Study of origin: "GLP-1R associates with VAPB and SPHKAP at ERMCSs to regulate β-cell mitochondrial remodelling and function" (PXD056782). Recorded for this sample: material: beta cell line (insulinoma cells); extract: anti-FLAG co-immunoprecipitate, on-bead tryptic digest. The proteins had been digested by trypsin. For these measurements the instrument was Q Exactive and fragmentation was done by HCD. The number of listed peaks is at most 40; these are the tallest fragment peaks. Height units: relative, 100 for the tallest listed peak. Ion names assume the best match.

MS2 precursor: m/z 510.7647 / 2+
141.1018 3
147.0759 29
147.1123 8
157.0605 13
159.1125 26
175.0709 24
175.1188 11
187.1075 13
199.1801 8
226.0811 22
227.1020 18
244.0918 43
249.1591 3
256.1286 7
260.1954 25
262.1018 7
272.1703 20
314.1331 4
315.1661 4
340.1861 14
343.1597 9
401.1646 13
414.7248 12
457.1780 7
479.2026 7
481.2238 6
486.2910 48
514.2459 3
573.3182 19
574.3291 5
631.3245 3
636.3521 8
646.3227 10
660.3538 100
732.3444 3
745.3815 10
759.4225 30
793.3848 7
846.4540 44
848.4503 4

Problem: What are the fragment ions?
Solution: 147.11 [y1], 260.20 [y2], 486.29 [y4], 573.32 [y5], 660.35 [y6], 759.42 [y7], 846.45 [y8], 175.07 [b2], 262.10 [b3], 414.72 [y8-H2O++], 157.06 [b2-H2O], 244.09 [b3-H2O], 343.16 [b4-H2O], 147.08 [a2], 159.11 [internal SV-CO], 187.11 [internal SV], 227.10 [internal PE], 314.13 [internal SPE], 340.19 [internal PEL], 401.16 [internal SSPE]

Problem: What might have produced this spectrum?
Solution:
#1 SSSVSSPELK: very high, 99%

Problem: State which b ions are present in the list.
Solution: b2 and b3.